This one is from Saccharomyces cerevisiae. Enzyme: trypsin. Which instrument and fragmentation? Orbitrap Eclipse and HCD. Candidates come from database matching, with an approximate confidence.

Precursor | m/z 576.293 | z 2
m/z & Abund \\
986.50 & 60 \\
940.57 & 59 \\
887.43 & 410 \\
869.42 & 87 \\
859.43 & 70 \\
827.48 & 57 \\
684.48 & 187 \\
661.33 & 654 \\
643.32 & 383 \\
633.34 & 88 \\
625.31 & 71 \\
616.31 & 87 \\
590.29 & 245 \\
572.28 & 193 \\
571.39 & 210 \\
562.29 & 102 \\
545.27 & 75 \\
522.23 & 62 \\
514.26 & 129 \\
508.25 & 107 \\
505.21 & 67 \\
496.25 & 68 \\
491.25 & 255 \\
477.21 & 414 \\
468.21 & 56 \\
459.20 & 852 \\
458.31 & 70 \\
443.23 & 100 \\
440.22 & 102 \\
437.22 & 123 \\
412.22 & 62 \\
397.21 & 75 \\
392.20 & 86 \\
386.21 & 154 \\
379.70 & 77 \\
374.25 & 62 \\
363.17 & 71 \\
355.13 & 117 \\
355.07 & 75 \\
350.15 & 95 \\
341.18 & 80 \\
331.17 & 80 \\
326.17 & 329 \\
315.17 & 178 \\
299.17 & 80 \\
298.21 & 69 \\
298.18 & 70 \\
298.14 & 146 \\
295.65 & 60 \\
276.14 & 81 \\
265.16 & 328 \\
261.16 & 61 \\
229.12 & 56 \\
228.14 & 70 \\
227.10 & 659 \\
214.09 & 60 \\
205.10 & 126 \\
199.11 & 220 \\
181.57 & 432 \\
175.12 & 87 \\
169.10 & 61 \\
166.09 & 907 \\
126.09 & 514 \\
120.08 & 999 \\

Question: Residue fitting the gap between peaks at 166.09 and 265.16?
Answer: Measured gap 99.07 versus residue mass 99.07: a match to valine (V).

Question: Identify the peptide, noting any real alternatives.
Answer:
1) FGASGK[Acetyl]APEVF, probability 99%

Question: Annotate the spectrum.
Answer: 120.08: Imm-F, 126.09: Imm-K(ac)-NH3, 166.09: y1, 169.10: int AP, 199.11: int PE-CO, 205.10: b2, 227.10: int PE, 228.14: int GK[Acetyl], 229.12: int EV, 265.16: y2, 276.14: b3, 295.65: b6^2, 298.14: int APE, 299.17: int GK[Acetyl]A, 315.17: int SGK[Acetyl], 326.17: int PEV, 331.17: b7^2, 363.17: b4, 379.70: b8^2, 386.21: y7-H2O^2, 397.21: int APEV, 491.25: y4, 562.29: y5, 572.28: b6-H2O, 590.29: b6, 633.34: a7, 643.32: b7-H2O, 661.33: b7, 859.43: a9, 869.42: b9-H2O, 887.43: b9, 986.50: b10

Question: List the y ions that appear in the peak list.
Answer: y1, y2, y4 and y5.